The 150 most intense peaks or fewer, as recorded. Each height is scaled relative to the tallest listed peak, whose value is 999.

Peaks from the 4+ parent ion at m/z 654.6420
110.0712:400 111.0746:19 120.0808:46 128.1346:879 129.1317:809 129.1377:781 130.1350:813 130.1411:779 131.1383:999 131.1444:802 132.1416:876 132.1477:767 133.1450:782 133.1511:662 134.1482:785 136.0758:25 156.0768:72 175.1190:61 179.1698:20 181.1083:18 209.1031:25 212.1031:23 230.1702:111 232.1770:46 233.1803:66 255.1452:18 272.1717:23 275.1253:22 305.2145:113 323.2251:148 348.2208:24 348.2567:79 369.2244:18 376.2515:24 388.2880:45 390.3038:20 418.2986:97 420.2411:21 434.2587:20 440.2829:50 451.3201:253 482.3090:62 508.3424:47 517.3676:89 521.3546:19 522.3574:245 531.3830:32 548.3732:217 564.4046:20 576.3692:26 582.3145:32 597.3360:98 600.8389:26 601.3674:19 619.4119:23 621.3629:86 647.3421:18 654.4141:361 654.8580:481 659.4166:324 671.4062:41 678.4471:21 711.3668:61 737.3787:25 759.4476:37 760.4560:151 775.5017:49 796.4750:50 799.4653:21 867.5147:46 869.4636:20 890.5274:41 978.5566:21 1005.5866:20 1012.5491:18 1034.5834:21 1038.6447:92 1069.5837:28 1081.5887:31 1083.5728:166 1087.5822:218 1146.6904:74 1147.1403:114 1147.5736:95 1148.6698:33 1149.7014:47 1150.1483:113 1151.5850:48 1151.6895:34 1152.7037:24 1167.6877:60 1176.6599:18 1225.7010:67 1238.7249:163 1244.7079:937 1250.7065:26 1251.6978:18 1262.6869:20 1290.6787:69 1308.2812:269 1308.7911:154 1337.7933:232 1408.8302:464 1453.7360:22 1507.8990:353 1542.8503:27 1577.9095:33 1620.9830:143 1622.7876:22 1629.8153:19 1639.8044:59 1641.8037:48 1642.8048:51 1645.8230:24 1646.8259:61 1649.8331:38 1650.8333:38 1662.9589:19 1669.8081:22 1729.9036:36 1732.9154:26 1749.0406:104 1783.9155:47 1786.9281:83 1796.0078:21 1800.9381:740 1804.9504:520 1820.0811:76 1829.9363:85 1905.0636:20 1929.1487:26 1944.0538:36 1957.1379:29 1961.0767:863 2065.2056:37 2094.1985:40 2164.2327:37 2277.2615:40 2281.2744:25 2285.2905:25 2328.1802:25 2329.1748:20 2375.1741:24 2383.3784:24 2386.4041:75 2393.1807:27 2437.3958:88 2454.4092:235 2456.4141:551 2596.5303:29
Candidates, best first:
1. [+304.2071]-SK[+304.2071]VDEAVAVLQAHHAK[+304.2071] (99%)
Elemental formula: C98[13C]21H198N26[15N]6O32; Monoisotopic mass: 2614.5377 Da; Mass error: +0.5 ppm; Share of listed intensity explained: 58%; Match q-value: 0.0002; Observed mass: 2614.539 Da
Peak identities: y1 451.3201, y2 522.3574, y3 659.4166, y4 796.4750, y5 867.5147, y5++ 434.2587, y12 1577.9095, b4 1038.6447, b5 1167.6877, b6 1238.7249, b7 1337.7933, b8 1408.8302, b9 1507.8990, b10 1620.9830, b11 1749.0406, b12 1820.0811, b13 1957.1379, b14 2094.1985, a13 1929.1487, precursor++ 1308.2812, imm H 110.0712, whole tag 305.2145, reporter ion 128.1346, reporter ion 129.1317, reporter ion 129.1377, reporter ion 130.1350, reporter ion 130.1411, reporter ion 131.1383, reporter ion 131.1444, reporter ion 132.1416, reporter ion 132.1477, reporter ion 133.1450, reporter ion 133.1511, reporter ion 134.1482, imm H M+1 111.0746, precursor++ M+1 1308.7911

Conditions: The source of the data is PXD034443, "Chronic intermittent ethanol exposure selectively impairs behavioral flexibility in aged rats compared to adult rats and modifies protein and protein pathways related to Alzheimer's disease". Species of origin: Rattus norvegicus. The sample: material: hippocampus; time: aged (70 weeks old at start); tmt mix: ethanol gavage and water gavage rats; fraction: 12. The protease used was trypsin. For these measurements the instrument was Q Exactive HF.